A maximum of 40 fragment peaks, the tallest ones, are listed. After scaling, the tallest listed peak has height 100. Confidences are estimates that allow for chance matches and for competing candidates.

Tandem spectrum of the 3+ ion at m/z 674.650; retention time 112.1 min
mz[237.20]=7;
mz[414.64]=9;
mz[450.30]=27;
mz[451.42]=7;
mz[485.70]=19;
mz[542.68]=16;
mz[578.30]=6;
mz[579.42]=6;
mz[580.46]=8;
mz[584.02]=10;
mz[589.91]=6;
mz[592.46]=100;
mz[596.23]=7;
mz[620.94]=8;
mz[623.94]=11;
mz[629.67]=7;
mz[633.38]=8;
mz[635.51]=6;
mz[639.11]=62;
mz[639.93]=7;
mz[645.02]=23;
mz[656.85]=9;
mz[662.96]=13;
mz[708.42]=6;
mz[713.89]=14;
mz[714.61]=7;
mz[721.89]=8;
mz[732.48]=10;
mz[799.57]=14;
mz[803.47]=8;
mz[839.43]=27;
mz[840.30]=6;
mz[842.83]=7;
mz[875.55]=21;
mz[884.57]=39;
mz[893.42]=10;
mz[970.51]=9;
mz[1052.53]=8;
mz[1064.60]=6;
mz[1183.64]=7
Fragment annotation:
y2	237.20
b5^2+	450.30
y6-18	578.30
b8^2+	592.46
y6	596.23
b9^2+	620.94
b10^2+	713.89
b12^2+	799.57
y8	839.43
y8 isotope	840.30
b13^2+	842.83
b14-18^2+	884.57
b14^2+	893.42
b6	970.51
y10	1052.53
b8	1183.64
Best candidate: (+304.21)-YDMNAANVGWNGSTFA
Confidence: high, 90%
Modified residues: a TMTpro tag on the N-terminus; Theoretical neutral mass: 2020.9274 Da; Intensity explained: 50%; Backbone bonds with an ion: 8 of 15; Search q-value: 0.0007; Source protein: Macrophage migration inhibitory factor (Mif, P34884); Location: 100-115; Residues whose order the peaks leave open: Y1-A5, N7-V8, N11-G12, F15-A16

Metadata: Organism: Mus musculus. Proteomics part of a multi-omics study of retinal aging across nine genetically diverse mouse strains (C57BL/6J, 129S1/SvImJ, NZO/HlLtJ, WSB/EiJ, CAST/EiJ, PWK/PhJ, NOD/ShiLtJ, A/J, BALB/cJ) at 4, 12 and 18+ months in both sexes. Retinal samples were randomized into TMTpro 16-plex multiplexes with a pooled carrier channel, so each run mixes strains and ages. The sample: material: retina; mixed conditions: nine mouse strains at 4, 12 and 18 months, both sexes, plus pooled carrier channel. Proteolysis was carried out with trypsin. The instrument was Orbitrap Eclipse, and the fragmentation method was CID. Low-resolution MS/MS; allow 0.5 m/z on fragment masses.